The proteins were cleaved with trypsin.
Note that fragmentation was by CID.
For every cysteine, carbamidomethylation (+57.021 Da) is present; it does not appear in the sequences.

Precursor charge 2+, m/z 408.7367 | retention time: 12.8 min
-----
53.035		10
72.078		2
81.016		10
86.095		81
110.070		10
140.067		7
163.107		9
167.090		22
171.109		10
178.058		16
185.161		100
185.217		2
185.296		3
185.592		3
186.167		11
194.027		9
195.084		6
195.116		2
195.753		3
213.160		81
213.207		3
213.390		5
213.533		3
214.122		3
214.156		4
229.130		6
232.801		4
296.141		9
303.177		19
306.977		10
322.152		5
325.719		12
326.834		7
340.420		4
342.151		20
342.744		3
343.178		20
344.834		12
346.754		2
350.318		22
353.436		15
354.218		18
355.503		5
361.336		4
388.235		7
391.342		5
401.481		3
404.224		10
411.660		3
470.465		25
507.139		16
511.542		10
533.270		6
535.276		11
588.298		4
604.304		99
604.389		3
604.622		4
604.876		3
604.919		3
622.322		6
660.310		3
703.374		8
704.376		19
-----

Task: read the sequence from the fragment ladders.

The precursor sits at m/z 408.7367 with charge 2+, so the neutral mass is 815.459 Da.

y-ion series, C-terminus onward, starting at 19.018 (water plus a proton):
y? 303.177: +284.159 = a gap, perhaps Q + R
y? 404.224: +101.047 = T
y? 533.270: +129.046 = E
y? 604.304: +71.034 = A
y? 703.374: +99.070 = V
Interval from the last y ion to the full peptide (MH+): 113.09 = L/I

So far the sequence reads LVAET<284.159>, with masses in place of the unread parts. Mass does not tell L from I, so L stands for either.

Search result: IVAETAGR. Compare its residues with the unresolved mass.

284.159: AGR, 284.160 by calculation
Total: 815.450 Da calculated, 815.459 Da from the precursor.

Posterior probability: 0.98
Peak identities:
86.095 L/I immonium
185.161 a2
213.160 b2
303.177 y3
404.224 y4
533.270 y5
604.304 y6
703.374 y7